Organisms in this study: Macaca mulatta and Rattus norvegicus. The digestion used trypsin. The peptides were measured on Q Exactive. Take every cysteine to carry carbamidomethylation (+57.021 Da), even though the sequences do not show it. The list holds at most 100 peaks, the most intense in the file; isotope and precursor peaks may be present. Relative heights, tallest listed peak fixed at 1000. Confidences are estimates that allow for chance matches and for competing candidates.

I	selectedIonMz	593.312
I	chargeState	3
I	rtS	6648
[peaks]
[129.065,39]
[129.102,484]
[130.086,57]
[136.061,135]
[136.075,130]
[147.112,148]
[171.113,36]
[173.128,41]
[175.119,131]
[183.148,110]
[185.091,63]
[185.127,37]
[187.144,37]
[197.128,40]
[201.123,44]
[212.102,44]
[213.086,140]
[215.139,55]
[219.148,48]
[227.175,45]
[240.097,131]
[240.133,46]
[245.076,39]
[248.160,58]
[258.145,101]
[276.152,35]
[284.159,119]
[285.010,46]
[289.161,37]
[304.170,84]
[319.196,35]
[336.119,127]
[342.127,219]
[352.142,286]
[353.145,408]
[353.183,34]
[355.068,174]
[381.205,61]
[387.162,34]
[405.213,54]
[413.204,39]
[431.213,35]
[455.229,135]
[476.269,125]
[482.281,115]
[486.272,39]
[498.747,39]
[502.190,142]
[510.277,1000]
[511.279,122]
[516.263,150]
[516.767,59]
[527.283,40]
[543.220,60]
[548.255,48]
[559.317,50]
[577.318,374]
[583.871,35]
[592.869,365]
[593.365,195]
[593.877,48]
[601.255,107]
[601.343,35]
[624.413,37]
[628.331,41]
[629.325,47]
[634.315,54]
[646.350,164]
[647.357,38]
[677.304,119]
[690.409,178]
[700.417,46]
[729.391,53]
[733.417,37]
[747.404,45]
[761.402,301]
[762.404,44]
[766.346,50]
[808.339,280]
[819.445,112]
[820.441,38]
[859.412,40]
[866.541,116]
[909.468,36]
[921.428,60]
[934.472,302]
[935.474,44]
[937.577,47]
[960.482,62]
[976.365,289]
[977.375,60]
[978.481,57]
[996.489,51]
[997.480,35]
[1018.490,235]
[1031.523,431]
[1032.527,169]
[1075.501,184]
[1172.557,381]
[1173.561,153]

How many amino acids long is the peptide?
It contains 15 residues.

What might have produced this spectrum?
#1 FKEQLTPDEITSLEK - 99%

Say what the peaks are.
y1-18 at 129.102, y1-17 at 130.086, y1 at 147.112, y2-18 at 258.145, y2 at 276.152, y5^2 at 289.161, internal-PDE at 342.127, b3 at 405.213, internal-EITS at 431.213, y4 at 476.269, y9^2 at 516.263, y9^2 iso1 at 516.767, y5-18 at 559.317, y5 at 577.318, b5-17 at 629.325, b5 at 646.350, b5 iso1 at 647.357, y6 at 690.409, b6-18 at 729.391, b6 at 747.404, y7 at 819.445, y7 iso1 at 820.441, y8 at 934.472, y8 iso1 at 935.474, y9 at 1031.523, y9 iso1 at 1032.527

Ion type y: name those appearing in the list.
y1, y2, y4, y5, y6, y7, y8 and y9.

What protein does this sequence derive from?
Transcription factor A, mitochondrial (TFAM, F7FXP0, Macaca mulatta), residues 117 to 131.

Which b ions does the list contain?
b3, b5 and b6.

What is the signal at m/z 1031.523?
The peak at m/z 1031.523 is the ion y9, which here means the last 9 residues (PDEITSLEK), charge 1+.